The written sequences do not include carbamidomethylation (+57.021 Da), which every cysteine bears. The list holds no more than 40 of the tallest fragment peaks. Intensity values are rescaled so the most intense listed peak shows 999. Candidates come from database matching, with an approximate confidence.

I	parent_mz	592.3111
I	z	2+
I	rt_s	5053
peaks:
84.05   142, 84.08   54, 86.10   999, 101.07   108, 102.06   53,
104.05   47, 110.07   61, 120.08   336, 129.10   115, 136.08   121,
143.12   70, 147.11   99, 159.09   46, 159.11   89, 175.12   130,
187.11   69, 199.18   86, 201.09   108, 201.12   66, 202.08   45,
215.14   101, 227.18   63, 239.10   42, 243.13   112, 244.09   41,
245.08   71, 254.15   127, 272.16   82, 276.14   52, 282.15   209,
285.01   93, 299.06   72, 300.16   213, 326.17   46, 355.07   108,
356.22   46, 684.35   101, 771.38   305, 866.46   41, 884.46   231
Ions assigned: 175.12 = y(1) +R, 684.35 = y(5), 771.38 = y(6) +S, 884.46 = y(7) +L, 201.09 = b(2) +[+42.0106]-AS, 300.16 = b(3) +V, 282.15 = b(3)-H2O, 272.16 = a(3), 159.11 = internal-SV-CO, 187.11 = internal-SV, 201.12 = internal-LS, 276.14 = internal-FQ, 84.05 = imm(Q-NH3), 86.10 = imm(L/I), 101.07 = imm(Q), 120.08 = imm(F)
Putative peptide: [+42.0106]-ASVLSSFFQR [secure, 99%]
Monoisotopic mass: 1182.6033 Da
Share of listed intensity explained: 65%
Order not shown by the fragments: A1-S2, S6-Q9

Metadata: Proteolysis was carried out with trypsin. Fragmentation by HCD.